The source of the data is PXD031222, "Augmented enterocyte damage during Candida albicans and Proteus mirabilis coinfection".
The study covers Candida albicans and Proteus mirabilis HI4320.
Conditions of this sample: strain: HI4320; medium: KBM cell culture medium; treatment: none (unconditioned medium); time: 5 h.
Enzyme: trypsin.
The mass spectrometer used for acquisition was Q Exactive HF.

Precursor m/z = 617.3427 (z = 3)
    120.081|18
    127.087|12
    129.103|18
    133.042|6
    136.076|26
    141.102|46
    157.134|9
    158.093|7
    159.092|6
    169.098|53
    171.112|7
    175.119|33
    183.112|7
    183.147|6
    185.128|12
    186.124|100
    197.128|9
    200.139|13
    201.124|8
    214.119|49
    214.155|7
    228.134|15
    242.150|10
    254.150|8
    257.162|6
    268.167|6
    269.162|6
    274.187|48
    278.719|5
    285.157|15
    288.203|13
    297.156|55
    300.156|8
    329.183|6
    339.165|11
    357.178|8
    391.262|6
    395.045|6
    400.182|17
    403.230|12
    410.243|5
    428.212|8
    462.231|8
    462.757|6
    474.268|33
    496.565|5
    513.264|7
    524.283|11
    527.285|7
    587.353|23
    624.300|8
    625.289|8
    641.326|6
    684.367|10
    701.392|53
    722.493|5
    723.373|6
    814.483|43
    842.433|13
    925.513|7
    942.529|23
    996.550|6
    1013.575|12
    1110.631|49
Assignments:
y(1)	175.119
y(2)	274.187
y(3)	403.230
y(4)	474.268
y(5)	587.353
y(6)	701.392
y(7)	814.483
y(8)	942.529
y(9)	1013.575
y(10)	1110.631
b(2)	214.119
b(3)	285.157
b(4)	400.182
b(5)	513.264
b(7)	641.326
y(1)-NH3	158.093
y(6)-NH3	684.367
y(8)-NH3	925.513
y(9)-NH3	996.550
b(7)-NH3	624.300
b(8)-NH3	723.373
a(2)	186.124
a(3)	257.162
PA-CO internal	141.102
IA-CO internal	157.134
PA internal	169.098
VA internal	171.112
IA internal	185.128
VP internal	197.128
IN-CO internal	200.139
QI-CO internal	214.155
IN internal	228.134
QI internal	242.150
GVP internal	254.150
VPA internal	268.167
PAQ internal	297.156
ADI internal	300.156
DIAG internal	357.178
PAQI internal	410.243
NIAE internal	428.212
PAQIN internal	524.283
ID: NVADIAGVPAQINIAEVR (prob. 99%)
Modified residues: none; Mass error: +0.3 ppm; Share of listed intensity explained: 80%; Cleavages seen: 15 of 17; Species: Proteus mirabilis; Precursor neutral mass: 1849.006 Da